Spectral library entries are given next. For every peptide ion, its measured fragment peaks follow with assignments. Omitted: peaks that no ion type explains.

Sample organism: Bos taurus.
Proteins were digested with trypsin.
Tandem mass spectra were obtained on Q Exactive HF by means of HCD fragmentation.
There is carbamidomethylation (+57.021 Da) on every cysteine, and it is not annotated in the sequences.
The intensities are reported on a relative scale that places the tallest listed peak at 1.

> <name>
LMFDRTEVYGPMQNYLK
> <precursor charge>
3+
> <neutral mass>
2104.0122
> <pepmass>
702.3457
217.136;1.00 a2
893.430;0.92 b7
147.113;0.69 y1
992.487;0.63 b8
950.477;0.54 y8
1113.530;0.33 y9
796.403;0.30 y6
245.131;0.30 b2
537.307;0.26 y4
1212.566;0.22 b10
665.356;0.21 y5
260.196;0.20 y2
1155.542;0.18 b9
Estimated confidence: confident